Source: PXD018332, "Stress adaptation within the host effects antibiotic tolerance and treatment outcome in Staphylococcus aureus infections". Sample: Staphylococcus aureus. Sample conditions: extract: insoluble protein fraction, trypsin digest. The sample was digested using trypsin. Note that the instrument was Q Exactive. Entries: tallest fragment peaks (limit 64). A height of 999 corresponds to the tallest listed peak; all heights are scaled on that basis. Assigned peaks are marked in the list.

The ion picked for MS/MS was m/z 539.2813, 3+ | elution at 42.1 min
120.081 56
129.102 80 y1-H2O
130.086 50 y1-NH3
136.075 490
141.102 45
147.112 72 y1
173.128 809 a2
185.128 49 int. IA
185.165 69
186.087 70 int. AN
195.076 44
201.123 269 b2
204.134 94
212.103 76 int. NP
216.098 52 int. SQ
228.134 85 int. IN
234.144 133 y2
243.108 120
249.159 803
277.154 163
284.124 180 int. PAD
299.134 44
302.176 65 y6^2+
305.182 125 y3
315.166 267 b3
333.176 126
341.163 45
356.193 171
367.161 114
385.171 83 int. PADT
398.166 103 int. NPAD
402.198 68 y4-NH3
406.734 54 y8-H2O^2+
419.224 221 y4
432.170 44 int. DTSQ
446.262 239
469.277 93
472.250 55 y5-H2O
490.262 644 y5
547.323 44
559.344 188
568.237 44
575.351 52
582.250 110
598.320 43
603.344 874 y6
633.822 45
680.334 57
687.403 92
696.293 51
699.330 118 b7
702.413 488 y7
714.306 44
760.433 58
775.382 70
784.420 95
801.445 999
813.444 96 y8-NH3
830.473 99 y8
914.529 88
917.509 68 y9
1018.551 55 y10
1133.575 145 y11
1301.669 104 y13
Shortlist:
1) SINPADTSQVIANASK	almost certain
Mods: none; Calculated monoisotopic mass: 1614.8213 Da; Matched intensity: 54%; Backbone bonds with an ion: 13 of 15; Source protein: 1-pyrroline-5-carboxylate dehydrogenase (rocA, P63939); Organism: Staphylococcus aureus; Order taken from the database: S1-I2, P4-A5